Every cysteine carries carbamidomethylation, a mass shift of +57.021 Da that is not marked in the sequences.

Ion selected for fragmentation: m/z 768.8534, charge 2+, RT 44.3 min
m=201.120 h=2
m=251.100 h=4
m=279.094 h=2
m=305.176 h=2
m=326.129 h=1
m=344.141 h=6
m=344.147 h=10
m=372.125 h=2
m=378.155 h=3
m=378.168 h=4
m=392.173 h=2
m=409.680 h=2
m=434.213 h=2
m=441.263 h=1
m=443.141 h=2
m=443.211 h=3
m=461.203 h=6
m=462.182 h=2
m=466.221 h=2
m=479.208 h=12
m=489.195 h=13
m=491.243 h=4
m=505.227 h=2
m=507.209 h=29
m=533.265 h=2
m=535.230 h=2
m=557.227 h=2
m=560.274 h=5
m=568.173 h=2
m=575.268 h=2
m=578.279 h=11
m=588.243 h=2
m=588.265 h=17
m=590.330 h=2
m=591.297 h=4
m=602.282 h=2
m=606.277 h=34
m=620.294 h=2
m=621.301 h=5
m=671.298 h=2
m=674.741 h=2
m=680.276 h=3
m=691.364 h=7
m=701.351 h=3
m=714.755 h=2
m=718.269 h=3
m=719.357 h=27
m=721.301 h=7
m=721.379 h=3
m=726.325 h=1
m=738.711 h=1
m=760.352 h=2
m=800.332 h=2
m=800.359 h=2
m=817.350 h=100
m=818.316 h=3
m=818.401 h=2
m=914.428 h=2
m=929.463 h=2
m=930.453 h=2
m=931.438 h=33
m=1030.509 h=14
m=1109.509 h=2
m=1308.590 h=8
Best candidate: EVDYVIPAN(deam)DDASK (0.95)
Modifications: deamidation on N9; Molecular formula: C66H101N15O27; Monoisotopic mass: 1535.6991 Da; Cleavages seen: 7 of 13; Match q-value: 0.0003; Residues whose order the peaks leave open: E1-V2, A8-N9, D10-K14
Annotated peaks:
- a2, 201.120
- b3-18, 326.129
- b3, 344.147
- int VDY, 378.168
- y8^2, 409.680
- y9^2, 466.221
- b4-18, 489.195
- b4, 507.209
- y5, 535.230
- a5, 578.279
- b5-18, 588.265
- b5, 606.277
- a6, 691.364
- b6-18, 701.351
- b6, 719.357
- y7, 721.301
- p-17^2, 760.352
- y8-18, 800.332
- y9, 931.438
- y10, 1030.509
- y12, 1308.590

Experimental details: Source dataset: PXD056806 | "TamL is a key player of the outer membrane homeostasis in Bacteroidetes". Sample origin: Flavobacterium johnsoniae. Sample conditions: medium: CYE medium. Proteins were subjected to digestion with trypsin. Spectra from timsTOF Pro.